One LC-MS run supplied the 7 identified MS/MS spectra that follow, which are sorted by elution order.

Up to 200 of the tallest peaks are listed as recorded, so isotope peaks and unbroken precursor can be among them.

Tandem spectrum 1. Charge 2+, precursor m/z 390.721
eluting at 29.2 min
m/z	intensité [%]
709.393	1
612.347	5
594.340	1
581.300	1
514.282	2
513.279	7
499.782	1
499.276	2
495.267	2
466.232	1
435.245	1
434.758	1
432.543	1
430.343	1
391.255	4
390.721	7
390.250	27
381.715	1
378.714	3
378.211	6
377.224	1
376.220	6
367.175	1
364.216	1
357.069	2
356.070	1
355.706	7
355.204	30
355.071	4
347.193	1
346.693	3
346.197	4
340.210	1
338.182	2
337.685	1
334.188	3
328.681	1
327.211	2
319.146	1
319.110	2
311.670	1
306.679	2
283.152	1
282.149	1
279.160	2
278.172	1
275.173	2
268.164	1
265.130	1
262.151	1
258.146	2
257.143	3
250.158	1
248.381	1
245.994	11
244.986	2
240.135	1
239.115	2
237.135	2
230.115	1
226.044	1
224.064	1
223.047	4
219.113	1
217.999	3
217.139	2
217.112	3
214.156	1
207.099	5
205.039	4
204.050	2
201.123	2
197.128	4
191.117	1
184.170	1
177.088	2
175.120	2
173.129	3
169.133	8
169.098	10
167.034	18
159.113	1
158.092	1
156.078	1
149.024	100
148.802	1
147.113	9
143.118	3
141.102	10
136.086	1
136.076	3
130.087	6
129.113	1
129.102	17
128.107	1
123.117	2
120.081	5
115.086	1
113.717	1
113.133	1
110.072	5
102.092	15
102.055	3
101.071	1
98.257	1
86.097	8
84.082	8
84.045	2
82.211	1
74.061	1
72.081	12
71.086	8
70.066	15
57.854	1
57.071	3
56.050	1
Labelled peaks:
- y(1) +K, 147.113
- y(2) +Q, 275.173
- y(3) +T, 376.220
- y(4) +H, 513.279
- y(4)++, 257.143
- y(5) +V, 612.347
- y(5)++, 306.679
- y(6)++ +P, 355.204
- b(2) +AP, 169.098
- b(3) +V, 268.164
- y(1)-H2O, 129.102
- y(1)-NH3, 130.087
- y(4)-H2O, 495.267
- y(5)-H2O, 594.340
- y(6)-H2O++, 346.197
- y(6)-NH3++, 346.693
- b(3)-H2O, 250.158
- a(2), 141.102
- precursor-H2O++, 381.715
- precursor++, 390.721
- int PVH, 334.188
- int VHT, 338.182
- int HTQ, 367.175
- immonium P, 70.066
- immonium V, 72.081
- immonium T, 74.061
- immonium Q-NH3, 84.045
- immonium K-NH3, 84.082
- immonium Q, 101.071
- immonium H, 110.072
- y(6)-NH3++ isotope, 347.193
- y(6)++ isotope, 355.706
- y(3) isotope, 377.224
- y(4) isotope, 514.282
Suggested sequence: APVHTQK 99%
Matched intensity: 36%
Backbone bonds with an ion: 6 of 6
Protein match: Treacle protein (Tcof1, O08784)

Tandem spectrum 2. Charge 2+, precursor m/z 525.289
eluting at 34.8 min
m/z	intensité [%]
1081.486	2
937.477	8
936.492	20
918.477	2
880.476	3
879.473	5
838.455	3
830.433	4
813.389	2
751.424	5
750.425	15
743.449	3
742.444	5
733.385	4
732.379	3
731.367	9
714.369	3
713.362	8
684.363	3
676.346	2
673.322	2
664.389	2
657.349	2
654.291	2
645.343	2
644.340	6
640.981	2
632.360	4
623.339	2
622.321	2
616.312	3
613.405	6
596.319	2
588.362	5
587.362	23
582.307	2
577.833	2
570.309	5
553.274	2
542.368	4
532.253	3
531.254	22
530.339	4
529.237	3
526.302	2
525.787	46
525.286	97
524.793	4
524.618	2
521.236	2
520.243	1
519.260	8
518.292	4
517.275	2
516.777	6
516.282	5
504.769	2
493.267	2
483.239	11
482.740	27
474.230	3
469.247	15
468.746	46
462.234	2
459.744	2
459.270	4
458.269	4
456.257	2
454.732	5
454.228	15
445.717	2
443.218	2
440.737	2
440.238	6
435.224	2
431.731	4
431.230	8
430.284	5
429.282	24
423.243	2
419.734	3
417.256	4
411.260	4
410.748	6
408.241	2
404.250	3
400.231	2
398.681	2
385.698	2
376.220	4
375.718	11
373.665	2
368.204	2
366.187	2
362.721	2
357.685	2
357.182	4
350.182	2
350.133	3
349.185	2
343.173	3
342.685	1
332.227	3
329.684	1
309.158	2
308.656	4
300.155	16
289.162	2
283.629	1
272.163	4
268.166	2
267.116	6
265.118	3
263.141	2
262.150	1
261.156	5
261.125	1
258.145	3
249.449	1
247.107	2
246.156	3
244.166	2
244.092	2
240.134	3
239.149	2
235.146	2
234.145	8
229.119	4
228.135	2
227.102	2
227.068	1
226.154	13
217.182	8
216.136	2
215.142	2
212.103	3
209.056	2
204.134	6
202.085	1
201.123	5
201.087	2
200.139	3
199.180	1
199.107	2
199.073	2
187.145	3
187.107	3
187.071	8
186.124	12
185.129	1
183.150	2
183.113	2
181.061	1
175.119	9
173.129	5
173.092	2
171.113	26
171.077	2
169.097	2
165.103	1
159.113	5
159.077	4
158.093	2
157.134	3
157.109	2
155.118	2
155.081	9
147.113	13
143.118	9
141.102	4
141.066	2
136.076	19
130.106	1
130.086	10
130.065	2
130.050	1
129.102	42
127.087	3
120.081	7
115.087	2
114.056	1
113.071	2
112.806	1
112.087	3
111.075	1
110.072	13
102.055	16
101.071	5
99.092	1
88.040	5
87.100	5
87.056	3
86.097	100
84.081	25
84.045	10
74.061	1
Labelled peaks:
- y(1) +K, 147.113
- y(2) +N, 261.156
- y(3) +R, 417.256
- y(4) +L, 530.339
- y(5) +G, 587.362
- y(6) +Y, 750.425
- y(6)++, 375.718
- y(7) +E, 879.473
- y(7)++, 440.238
- y(8) +G, 936.492
- y(8)++, 468.746
- b(2) +IG, 171.113
- b(3) +E, 300.155
- b(5) +YG, 520.243
- y(1)-H2O, 129.102
- y(1)-NH3, 130.086
- y(3)-NH3, 400.231
- y(7)-H2O++, 431.230
- y(8)-H2O, 918.477
- y(8)-H2O++, 459.744
- a(2), 143.118
- a(3), 272.163
- precursor-H2O++, 516.282
- precursor-NH3++, 516.777
- int GE-CO, 159.077
- int GE, 187.071
- int GEY, 350.133
- immonium E-H2O, 84.045
- immonium K-NH3, 84.081
- immonium L/I, 86.097
- immonium N, 87.056
- immonium E, 102.055
- immonium R-NH3, 112.087
- immonium Y, 136.076
- immonium L/I isotope, 87.100
- y(6)++ isotope, 376.220
- y(7)-H2O++ isotope, 431.731
- y(7)++ isotope, 440.737
- y(8)++ isotope, 469.247
- precursor-NH3++ isotope, 517.275
- y(5) isotope, 588.362
- y(6) isotope, 751.424
- y(7) isotope, 880.476
Suggested sequence: IGEYGLRNK 99%
Matched intensity: 43%
Backbone bonds with an ion: 8 of 8
Protein match: Small ribosomal subunit protein uS4 (Rps9, Q6ZWN5)

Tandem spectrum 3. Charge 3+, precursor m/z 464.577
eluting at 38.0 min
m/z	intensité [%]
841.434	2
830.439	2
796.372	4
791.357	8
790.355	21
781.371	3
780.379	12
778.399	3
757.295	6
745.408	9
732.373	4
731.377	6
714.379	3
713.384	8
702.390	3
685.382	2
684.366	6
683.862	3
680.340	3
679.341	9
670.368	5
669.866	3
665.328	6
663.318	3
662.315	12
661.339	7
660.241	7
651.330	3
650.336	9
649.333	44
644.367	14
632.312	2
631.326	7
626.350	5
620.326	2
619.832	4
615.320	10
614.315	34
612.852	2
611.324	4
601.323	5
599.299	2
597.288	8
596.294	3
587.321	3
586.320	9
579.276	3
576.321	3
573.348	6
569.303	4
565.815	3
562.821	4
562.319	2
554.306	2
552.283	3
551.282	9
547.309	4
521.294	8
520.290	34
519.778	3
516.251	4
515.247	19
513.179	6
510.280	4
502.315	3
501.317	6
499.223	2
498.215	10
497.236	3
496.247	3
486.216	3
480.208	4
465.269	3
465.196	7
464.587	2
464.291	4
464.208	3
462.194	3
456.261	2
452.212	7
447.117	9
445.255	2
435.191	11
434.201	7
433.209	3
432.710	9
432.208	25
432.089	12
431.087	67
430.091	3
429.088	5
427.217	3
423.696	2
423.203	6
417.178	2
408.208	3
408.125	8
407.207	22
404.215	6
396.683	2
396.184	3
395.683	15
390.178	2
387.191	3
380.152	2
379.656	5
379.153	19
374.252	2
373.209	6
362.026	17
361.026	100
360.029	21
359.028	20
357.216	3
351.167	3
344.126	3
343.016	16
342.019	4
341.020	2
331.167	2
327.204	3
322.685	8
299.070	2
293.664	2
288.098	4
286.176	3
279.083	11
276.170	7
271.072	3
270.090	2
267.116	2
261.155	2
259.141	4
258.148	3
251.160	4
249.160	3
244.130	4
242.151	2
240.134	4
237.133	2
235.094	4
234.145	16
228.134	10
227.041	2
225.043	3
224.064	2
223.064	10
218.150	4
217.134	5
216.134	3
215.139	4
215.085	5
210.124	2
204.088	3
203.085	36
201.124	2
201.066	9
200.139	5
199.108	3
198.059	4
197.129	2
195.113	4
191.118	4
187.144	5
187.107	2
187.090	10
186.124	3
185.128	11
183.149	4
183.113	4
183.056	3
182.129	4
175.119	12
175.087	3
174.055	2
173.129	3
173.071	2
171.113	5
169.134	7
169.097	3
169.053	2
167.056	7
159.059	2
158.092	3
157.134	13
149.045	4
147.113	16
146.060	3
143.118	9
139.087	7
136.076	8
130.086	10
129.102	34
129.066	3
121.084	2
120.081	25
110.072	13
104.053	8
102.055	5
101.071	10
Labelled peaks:
- y(1) +K, 147.113
- y(2) +S, 234.145
- y(3) +W[+31.9898], 452.212
- y(4) +V, 551.282
- y(5) +Q, 679.341
- y(10)++, 632.312
- b(3) +KEE, 387.191
- b(4) +Q, 515.247
- b(5) +V, 614.315
- b(6) +V, 713.384
- b(7) +Q, 841.434
- y(1)-H2O, 129.102
- y(1)-NH3, 130.086
- y(2)-H2O, 216.134
- y(3)-H2O, 434.201
- y(3)-NH3, 435.191
- y(5)-NH3, 662.315
- y(5)-H2O++, 331.167
- b(2)-H2O, 240.134
- b(4)-H2O, 497.236
- b(4)-NH3, 498.215
- b(5)-NH3, 597.288
- a(5), 586.320
- immonium Q, 101.071
- immonium E, 102.055
- b(4)-NH3 isotope, 499.223
- b(4) isotope, 516.251
- y(4) isotope, 552.283
- a(5) isotope, 587.321
- b(5) isotope, 615.320
- y(5)-NH3 isotope, 663.318
- y(5) isotope, 680.340
Suggested sequence: KEEQVVQVW[+31.9898]SK 90%
Matched intensity: 19%
Backbone bonds with an ion: 9 of 10
Protein match: Protein PRRC2C (Prrc2c, Q3TLH4)

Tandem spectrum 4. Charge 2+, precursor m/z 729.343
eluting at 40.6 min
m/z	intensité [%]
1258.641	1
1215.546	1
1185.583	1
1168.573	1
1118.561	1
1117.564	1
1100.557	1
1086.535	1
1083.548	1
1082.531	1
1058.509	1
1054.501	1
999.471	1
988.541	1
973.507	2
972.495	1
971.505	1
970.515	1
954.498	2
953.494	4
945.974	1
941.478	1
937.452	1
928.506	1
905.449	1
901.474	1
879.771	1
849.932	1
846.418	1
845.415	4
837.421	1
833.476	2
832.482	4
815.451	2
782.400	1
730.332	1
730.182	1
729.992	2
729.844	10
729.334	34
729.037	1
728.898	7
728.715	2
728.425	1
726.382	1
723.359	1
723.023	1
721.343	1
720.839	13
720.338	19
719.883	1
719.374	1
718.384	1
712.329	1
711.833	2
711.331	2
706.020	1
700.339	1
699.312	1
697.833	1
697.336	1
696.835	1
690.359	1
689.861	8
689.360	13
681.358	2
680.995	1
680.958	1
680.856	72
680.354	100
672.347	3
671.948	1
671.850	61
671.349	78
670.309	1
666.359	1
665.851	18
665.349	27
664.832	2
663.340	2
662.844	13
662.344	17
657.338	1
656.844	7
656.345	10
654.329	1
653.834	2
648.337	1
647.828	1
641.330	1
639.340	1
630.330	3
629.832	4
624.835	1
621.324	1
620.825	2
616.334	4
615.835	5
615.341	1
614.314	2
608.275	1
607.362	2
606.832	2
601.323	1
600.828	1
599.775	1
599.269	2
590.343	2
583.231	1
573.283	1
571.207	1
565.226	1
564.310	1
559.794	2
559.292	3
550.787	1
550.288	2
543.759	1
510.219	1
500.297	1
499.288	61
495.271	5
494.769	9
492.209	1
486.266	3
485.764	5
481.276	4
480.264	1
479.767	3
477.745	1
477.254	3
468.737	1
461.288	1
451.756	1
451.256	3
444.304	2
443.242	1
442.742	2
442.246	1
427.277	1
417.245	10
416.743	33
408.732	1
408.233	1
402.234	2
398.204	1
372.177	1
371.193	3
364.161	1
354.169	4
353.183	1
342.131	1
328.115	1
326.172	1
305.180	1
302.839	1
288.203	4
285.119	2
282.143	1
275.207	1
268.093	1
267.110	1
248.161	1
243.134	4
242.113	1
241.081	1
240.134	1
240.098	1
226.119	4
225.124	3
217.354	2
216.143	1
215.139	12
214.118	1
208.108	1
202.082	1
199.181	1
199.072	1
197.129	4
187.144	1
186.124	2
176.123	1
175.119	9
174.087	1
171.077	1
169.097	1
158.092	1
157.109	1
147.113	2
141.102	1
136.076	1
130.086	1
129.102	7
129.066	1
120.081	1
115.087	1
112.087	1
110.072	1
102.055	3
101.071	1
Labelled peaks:
- y(1) +R, 175.119
- y(2) +L, 288.203
- y(3) +R, 444.304
- y(4) +Y, 607.362
- y(6) +PQ, 832.482
- y(6)++, 416.743
- y(7) +S[+79.9663], 999.471
- y(8)++ +S, 543.759
- y(9) +E, 1215.546
- y(9)++, 608.275
- b(2) +EI, 243.134
- b(3) +E, 372.177
- y(1)-H2O, 157.109
- y(1)-NH3, 158.092
- y(3)-NH3, 427.277
- y(4)-NH3, 590.343
- y(6)-NH3, 815.451
- y(6)-NH3++, 408.233
- y(7)-H3PO4++, 451.256
- y(8)-H3PO4, 988.541
- y(8)-H3PO4++, 494.769
- y(9)-H3PO4++, 559.292
- y(9)-H2O++, 599.269
- y(10)-H3PO4++, 615.835
- b(2)-H2O, 225.124
- b(3)-H2O, 354.169
- b(10)-H3PO4, 1185.583
- a(1), 102.055
- a(2), 215.139
- precursor-H3PO4++, 680.354
- precursor-H2O++, 720.338
- int PQ, 226.119
- immonium Q, 101.071
- immonium R-NH3, 112.087
- immonium Y, 136.076
- y(1) isotope, 176.123
- a(2) isotope, 216.143
- y(6)-NH3++ isotope, 408.732
- y(6)++ isotope, 417.245
- y(7)-H3PO4++ isotope, 451.756
- y(8)-H3PO4++ isotope, 495.271
- y(9)-H3PO4++ isotope, 559.794
- y(9)-H2O++ isotope, 599.775
- y(10)-H3PO4++ isotope, 616.334
- precursor-H3PO4++ isotope, 680.856
- precursor-H3PO4++ 2nd isotope, 681.358
- precursor-H2O++ isotope, 720.839
- precursor-H2O++ 2nd isotope, 721.343
Suggested sequence: EIESS[+79.9663]PQYRLR 98%
Matched intensity: 39%
Backbone bonds with an ion: 8 of 10
Protein match: Ataxin-2-like protein (Atxn2l, Q7TQH0)

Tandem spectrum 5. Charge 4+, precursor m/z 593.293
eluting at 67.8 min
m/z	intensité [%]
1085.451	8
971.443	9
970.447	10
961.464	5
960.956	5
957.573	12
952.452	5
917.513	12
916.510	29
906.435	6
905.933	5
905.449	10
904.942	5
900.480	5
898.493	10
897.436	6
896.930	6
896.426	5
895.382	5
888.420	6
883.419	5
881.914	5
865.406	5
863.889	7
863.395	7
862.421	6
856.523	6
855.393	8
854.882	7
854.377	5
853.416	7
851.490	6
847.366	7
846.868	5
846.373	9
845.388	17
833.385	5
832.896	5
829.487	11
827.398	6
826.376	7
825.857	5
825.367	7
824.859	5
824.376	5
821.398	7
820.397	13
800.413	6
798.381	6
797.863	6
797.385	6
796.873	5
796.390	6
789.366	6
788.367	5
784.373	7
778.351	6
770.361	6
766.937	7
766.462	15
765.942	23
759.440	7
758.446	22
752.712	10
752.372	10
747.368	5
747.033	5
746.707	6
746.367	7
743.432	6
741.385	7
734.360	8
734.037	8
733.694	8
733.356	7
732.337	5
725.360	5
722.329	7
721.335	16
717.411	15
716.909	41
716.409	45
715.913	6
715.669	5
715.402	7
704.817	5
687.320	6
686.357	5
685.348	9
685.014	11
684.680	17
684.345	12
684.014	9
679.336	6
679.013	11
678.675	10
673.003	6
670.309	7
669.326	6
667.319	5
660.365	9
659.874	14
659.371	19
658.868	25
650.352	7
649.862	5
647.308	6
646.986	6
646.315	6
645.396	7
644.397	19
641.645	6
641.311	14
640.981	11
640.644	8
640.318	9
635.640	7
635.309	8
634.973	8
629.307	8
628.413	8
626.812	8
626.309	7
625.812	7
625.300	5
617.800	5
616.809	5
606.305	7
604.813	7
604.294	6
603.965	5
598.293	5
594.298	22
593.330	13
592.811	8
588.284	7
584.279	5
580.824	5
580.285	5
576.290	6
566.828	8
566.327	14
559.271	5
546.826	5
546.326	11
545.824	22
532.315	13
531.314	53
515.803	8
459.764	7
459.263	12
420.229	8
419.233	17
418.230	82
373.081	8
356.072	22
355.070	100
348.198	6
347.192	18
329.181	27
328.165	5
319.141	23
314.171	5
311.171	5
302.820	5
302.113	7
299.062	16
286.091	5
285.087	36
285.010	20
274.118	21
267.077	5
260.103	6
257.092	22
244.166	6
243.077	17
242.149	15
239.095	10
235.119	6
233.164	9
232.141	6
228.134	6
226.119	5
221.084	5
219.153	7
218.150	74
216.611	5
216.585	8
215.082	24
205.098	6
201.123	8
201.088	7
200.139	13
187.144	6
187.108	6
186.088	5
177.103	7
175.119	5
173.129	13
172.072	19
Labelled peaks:
- y(2) +AK, 218.150
- y(3) +E, 347.192
- y(4) +A, 418.230
- y(5) +L, 531.314
- y(6) +L, 644.397
- y(7) +N, 758.446
- y(8) +A, 829.487
- y(9) +S, 916.510
- y(16)++, 862.421
- y(17)++ +S, 905.933
- y(18)+++ +Q, 646.986
- y(19)+++ +I, 684.680
- b(2) +NG, 172.072
- b(3) +F, 319.141
- b(6) +IQS, 647.308
- y(2)-H2O, 200.139
- y(2)-NH3, 201.123
- y(3)-H2O, 329.181
- y(9)-H2O, 898.493
- y(15)-H2O++, 796.873
- y(16)-H2O++, 853.416
- y(18)-H2O++, 960.956
- b(3)-NH3, 302.113
- b(6)-H2O, 629.307
- b(15)-H2O++, 797.863
- b(16)-H2O++, 854.882
- int LAE, 314.171
- y(2) isotope, 219.153
- y(3) isotope, 348.198
- y(4) isotope, 419.233
- y(5) isotope, 532.315
- y(6) isotope, 645.396
- y(19)+++ isotope, 685.014
- y(19)+++ 2nd isotope, 685.348
- y(17)++ isotope, 906.435
- y(9) isotope, 917.513
- y(18)-H2O++ isotope, 961.464
Suggested sequence: NGFIQSLKDDPSQSANLLAEAK plus an aluminium ion in place of three protons (+23.958 Da), site not determined 90%
Protein match: Immunoglobulin G-binding protein A (spa, P38507)

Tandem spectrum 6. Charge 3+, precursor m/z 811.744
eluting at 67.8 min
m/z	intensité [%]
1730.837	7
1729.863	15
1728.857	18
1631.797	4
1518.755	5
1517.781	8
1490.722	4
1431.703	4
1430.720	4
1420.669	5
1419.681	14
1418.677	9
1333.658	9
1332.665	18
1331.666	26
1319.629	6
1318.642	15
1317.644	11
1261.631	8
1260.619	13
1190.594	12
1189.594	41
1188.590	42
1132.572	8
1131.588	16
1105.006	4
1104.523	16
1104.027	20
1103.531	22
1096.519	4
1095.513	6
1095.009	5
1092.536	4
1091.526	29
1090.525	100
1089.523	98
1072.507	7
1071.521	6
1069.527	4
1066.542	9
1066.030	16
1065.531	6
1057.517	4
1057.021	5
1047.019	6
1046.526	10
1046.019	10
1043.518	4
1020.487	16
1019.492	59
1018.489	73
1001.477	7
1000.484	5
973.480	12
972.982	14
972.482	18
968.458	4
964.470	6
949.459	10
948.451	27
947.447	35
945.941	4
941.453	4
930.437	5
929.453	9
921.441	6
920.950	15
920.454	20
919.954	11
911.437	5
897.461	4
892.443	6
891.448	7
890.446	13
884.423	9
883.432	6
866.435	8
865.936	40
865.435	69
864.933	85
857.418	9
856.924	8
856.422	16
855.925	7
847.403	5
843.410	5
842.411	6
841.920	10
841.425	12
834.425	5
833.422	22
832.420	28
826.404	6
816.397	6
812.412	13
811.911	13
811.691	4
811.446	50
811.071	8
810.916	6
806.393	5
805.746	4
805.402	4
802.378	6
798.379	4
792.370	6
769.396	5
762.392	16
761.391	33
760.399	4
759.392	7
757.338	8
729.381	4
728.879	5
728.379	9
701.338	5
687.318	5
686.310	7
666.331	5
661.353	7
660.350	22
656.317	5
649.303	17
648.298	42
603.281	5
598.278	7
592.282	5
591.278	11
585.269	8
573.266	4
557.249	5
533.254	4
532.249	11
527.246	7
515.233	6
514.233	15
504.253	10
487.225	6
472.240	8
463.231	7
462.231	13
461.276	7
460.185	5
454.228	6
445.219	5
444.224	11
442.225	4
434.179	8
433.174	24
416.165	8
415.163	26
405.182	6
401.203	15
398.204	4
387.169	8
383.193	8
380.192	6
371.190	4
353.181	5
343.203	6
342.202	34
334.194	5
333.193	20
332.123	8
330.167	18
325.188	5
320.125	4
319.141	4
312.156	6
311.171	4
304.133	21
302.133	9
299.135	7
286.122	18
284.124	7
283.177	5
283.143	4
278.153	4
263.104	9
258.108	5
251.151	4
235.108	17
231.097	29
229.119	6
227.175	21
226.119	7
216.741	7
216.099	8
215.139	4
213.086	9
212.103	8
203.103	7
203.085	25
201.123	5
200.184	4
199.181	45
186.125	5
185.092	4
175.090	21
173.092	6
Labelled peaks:
- y(2) +MK, 278.153
- y(5) +PRE, 660.350
- y(6) +T, 761.391
- y(7) +E, 890.446
- y(8) +Q, 1018.489
- y(9) +L, 1131.588
- y(10) +E, 1260.619
- y(11) +A, 1331.666
- y(11)++, 666.331
- y(12) +V, 1430.720
- y(13) +S, 1517.781
- y(13)++, 759.392
- y(14) +N, 1631.797
- y(14)++, 816.397
- y(15) +P, 1728.857
- y(15)++, 864.933
- y(17)++ +SQ, 972.482
- y(18)++ +F, 1046.019
- y(19)++ +D, 1103.531
- b(2) +LL, 227.175
- b(3) +D, 342.202
- y(8)-H2O, 1000.484
- y(8)-NH3, 1001.477
- y(15)-H2O++, 855.925
- y(15)-NH3++, 856.422
- y(16)-H2O++, 919.954
- y(16)-NH3++, 920.454
- y(19)-NH3++, 1095.009
- b(8)-H2O, 897.461
- b(19)-NH3++, 1069.527
- a(2), 199.181
- precursor-H2O+++, 805.402
- precursor-NH3+++, 805.746
- int PNS, 299.135
- int ELQ-H2O, 353.181
- int ELQ, 371.190
- int PNSV, 398.204
- int LQET, 472.240
- a(2) isotope, 200.184
- b(3) isotope, 343.203
- y(5) isotope, 661.353
- y(6) isotope, 762.392
- y(15)-NH3++ isotope, 856.924
- y(15)-NH3++ 2nd isotope, 857.418
- y(15)++ isotope, 865.435
- y(15)++ 2nd isotope, 865.936
- y(15)++ 3rd isotope, 866.435
- y(7) isotope, 891.448
- y(16)-NH3++ isotope, 920.950
- y(17)++ isotope, 972.982
- y(17)++ 2nd isotope, 973.480
- y(8) isotope, 1019.492
- y(8) 2nd isotope, 1020.487
- y(18)++ isotope, 1046.526
- y(18)++ 2nd isotope, 1047.019
- y(19)-NH3++ isotope, 1095.513
- y(19)++ isotope, 1104.027
- y(19)++ 2nd isotope, 1104.523
- y(10) isotope, 1261.631
- y(11) isotope, 1332.665
- y(11) 2nd isotope, 1333.658
- y(15) isotope, 1729.863
Suggested sequence: LLDFSQPNSVAELQETPREMK as its M+1 isotope 99%
Matched intensity: 39%
Backbone bonds with an ion: 15 of 20

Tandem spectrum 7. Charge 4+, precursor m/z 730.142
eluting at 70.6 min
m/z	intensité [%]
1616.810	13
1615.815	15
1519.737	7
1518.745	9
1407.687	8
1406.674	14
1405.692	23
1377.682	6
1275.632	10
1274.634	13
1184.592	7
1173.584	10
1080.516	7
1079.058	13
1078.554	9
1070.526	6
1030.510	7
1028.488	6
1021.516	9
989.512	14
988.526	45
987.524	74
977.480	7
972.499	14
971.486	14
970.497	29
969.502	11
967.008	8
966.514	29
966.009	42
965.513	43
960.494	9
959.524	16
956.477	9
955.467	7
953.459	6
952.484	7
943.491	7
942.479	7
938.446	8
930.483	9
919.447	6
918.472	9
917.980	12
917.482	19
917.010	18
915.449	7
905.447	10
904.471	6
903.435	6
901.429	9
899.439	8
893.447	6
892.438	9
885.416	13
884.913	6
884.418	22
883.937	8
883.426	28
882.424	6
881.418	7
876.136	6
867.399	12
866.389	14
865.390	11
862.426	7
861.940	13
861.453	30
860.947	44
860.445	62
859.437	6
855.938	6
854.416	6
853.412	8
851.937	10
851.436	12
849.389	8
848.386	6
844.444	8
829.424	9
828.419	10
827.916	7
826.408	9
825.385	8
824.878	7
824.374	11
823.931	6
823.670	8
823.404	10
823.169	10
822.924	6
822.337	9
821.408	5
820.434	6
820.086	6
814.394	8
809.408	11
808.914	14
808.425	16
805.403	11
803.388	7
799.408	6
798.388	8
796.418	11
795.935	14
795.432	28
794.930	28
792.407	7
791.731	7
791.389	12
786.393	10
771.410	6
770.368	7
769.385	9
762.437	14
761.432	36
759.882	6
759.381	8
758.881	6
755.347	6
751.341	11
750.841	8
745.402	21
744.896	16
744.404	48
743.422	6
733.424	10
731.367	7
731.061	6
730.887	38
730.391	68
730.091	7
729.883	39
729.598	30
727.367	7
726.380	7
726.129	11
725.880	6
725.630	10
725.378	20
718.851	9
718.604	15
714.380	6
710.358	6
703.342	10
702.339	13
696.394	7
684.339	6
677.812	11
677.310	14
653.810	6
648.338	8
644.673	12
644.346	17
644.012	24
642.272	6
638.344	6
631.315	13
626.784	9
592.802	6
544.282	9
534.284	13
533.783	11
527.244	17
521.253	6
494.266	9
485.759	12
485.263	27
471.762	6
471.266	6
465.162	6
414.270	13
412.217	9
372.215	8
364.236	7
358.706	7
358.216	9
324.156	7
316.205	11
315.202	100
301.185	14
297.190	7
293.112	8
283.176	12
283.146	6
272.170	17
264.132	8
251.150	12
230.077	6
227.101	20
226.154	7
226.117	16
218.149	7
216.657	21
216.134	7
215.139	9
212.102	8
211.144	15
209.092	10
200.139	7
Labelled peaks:
- y(2) +AK, 218.149
- y(3) +P, 315.202
- y(4) +V, 414.270
- y(12)++, 744.404
- y(13)++ +T, 794.930
- y(14)++ +M, 860.445
- y(16)++ +PL, 965.513
- y(16)+++, 644.012
- y(18)++ +PE, 1078.554
- b(6), 761.432
- b(8) +PE, 987.524
- b(8)++, 494.266
- y(2)-H2O, 200.139
- y(3)-H2O, 297.190
- y(14)-H2O++, 851.436
- y(17)-NH3++, 1021.516
- b(4)-NH3, 544.282
- b(5)-NH3, 631.315
- b(6)-H2O, 743.422
- b(6)-H2O++, 372.215
- b(8)-NH3, 970.497
- b(8)-H2O++, 485.263
- b(9)-H2O++, 533.783
- a(2), 264.132
- a(8), 959.524
- precursor-NH3++++, 725.630
- int PE-H2O, 209.092
- int LP, 211.144
- int PE, 227.101
- int LH, 251.150
- int YE, 293.112
- int PEP, 324.156
- y(3) isotope, 316.205
- b(9)-H2O++ isotope, 534.284
- y(16)+++ isotope, 644.346
- precursor-NH3++++ isotope, 725.880
- precursor-NH3++++ 2nd isotope, 726.129
- precursor-NH3++++ 3rd isotope, 726.380
- b(6) isotope, 762.437
- y(13)++ isotope, 795.432
- y(13)++ 2nd isotope, 795.935
- y(14)-H2O++ isotope, 851.937
- y(14)++ isotope, 860.947
- y(14)++ 2nd isotope, 861.453
- y(16)++ isotope, 966.009
- y(16)++ 2nd isotope, 966.514
- y(16)++ 3rd isotope, 967.008
- b(8) isotope, 988.526
- y(18)++ isotope, 1079.058
Suggested sequence: QYLRSLPEPLMTYELHRDFIVPAK as its M+1 isotope 90%
Matched intensity: 40%
Backbone bonds with an ion: 8 of 23
Protein match: Rho GTPase-activating protein 10 (Arhgap10, Q6Y5D8)

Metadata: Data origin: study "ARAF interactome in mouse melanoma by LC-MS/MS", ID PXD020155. Species: Mus musculus. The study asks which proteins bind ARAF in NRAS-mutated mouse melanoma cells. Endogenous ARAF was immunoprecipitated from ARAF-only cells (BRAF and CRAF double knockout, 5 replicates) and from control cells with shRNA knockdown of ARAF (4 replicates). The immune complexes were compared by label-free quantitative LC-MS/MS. Sample conditions: strain: NRAS-mutated mouse melanoma cells; material: cultured melanoma cells; medium: HAM F-12 with 10% fetal bovine serum; extract: anti-ARAF immunoprecipitation, on-bead tryptic digest. Protease used: trypsin. The mass spectrometer used was Q Exactive HF-X, with HCD as the fragmentation method.